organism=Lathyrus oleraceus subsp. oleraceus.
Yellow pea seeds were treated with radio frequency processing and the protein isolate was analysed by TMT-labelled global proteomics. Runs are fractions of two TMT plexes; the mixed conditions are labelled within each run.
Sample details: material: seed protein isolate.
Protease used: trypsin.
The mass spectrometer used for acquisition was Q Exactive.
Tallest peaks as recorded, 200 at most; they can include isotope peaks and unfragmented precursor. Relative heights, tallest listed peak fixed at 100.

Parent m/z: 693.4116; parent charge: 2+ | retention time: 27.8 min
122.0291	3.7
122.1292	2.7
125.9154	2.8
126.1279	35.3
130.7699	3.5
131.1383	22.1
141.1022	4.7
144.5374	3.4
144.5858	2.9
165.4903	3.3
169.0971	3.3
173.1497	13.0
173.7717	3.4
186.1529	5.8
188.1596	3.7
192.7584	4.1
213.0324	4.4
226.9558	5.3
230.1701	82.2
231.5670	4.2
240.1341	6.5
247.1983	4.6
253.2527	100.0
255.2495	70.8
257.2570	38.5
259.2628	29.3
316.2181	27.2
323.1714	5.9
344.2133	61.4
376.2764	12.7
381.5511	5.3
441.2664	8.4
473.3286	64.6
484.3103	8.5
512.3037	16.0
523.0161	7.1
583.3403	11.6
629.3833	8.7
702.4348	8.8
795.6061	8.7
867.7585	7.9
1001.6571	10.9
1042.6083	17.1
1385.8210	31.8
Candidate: (tmt)-NPAATTQPK(tmt)
Estimated probability: 0.99
PTMs: a TMT 6/10/11-plex tag on the N-terminus and a TMT 6/10/11-plex tag on K9
Elemental formula: C55[13C]8H106N14[15N]2O18
Bonds covered: 7 of 8
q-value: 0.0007
Taxon: Pisum sativum
Observed mass: 1384.809 Da
Order not shown by the fragments: T6-Q7
Labelled peaks:
m/z 126.1279: reporter ion
m/z 131.1383: reporter ion
m/z 230.1701: tag ion
m/z 240.1341: PAA internal
m/z 316.2181: a1
m/z 344.2133: b1
m/z 376.2764: y1
m/z 441.2664: b2
m/z 473.3286: y2
m/z 484.3103: a3
m/z 512.3037: b3
m/z 583.3403: b4
m/z 702.4348: y4
m/z 1042.6083: y8
m/z 1385.8210: prec